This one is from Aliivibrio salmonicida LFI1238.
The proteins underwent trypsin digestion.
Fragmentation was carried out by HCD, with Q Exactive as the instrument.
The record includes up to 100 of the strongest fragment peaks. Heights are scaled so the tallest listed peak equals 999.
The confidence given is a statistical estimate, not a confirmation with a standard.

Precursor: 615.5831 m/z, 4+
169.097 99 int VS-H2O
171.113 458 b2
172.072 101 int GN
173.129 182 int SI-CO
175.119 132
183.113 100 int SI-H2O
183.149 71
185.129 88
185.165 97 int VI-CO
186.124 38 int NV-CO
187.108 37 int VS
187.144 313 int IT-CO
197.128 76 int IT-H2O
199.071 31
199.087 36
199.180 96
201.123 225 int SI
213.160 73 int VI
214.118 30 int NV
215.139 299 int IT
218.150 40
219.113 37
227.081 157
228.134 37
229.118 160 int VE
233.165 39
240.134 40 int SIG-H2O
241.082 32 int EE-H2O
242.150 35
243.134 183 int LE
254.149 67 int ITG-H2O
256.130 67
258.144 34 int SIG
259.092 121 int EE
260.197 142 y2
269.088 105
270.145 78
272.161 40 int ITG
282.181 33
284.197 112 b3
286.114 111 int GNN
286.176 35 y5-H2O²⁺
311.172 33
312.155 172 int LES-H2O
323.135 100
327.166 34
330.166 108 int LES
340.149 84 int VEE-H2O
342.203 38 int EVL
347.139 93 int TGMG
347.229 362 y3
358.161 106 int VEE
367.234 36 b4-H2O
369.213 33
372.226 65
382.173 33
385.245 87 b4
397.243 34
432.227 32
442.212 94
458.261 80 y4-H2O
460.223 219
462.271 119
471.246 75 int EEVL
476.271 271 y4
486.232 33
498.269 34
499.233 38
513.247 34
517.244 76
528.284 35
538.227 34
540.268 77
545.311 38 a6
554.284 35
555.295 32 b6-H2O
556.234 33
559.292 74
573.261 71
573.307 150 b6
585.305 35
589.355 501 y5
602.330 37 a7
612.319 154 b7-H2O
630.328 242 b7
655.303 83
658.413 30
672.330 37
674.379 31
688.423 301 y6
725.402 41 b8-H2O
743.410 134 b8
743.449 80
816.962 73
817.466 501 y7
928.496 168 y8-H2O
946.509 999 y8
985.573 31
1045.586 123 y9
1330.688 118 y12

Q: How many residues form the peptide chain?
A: Residue count: 24.

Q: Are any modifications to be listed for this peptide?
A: No.

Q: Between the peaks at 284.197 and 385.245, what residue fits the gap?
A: Gap 101.048: threonine (T), residue mass 101.048.

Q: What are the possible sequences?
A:
1. AVITGMGIVSSIGNNVEEVLESLK (confidence 99%)

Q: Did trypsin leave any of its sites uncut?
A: Missed cleavages: none.

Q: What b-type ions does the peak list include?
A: b2, b3, b4, b6, b7 and b8.

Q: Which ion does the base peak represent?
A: The ion observed at m/z 946.509 is y8. It represents the last 8 residues (EEVLESLK), charge 1+.

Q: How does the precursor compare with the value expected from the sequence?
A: The expected m/z is 615.5820, making the error +1.8 ppm.